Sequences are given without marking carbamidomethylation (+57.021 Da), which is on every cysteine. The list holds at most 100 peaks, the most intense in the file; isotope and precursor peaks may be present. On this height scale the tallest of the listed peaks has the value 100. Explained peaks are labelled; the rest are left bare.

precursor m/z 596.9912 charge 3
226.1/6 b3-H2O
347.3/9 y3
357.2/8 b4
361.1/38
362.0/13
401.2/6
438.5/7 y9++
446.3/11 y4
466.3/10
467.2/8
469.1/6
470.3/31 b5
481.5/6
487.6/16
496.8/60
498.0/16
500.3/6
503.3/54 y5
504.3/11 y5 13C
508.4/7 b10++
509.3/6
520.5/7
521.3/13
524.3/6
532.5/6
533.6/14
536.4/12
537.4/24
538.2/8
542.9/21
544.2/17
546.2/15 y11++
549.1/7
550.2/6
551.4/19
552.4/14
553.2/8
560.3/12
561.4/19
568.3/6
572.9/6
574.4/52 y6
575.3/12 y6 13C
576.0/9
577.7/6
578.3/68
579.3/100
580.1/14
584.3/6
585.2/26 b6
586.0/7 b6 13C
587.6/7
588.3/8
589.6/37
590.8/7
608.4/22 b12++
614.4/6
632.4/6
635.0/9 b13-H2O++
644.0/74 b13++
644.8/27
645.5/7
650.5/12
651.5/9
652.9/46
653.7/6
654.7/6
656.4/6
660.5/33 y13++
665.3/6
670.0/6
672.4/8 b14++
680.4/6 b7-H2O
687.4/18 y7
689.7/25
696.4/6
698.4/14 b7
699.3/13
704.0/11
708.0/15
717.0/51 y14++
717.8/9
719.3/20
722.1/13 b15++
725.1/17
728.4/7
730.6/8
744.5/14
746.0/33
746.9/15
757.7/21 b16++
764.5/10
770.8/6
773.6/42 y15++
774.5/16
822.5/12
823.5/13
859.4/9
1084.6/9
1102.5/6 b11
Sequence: GSVLLDLSETSLAGVAEK
P(correct): 99%
Runners-up: -
Modifications: none
Molecular formula: C77H133N19O29
Calculated monoisotopic mass: 1787.9517 Da
Precursor mass error: +0.1 ppm
Intensity explained: 35%
Protein match: Anion exchange protein (SLC4A1, Q2Z1P9)
Residues: 133-150
Residues the ladder does not order: G1-V3, S8-E9, E17-K18

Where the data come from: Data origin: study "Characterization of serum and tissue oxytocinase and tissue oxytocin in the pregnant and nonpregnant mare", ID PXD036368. Origin (species): Equus caballus. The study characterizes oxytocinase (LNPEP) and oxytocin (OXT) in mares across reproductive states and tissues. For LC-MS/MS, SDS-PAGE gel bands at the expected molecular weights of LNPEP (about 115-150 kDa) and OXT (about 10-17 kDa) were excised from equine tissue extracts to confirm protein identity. Protease for the digest: trypsin. Measurements were performed with Orbitrap Fusion as the instrument. Fragment masses are of low resolution, good to about 0.5 m/z.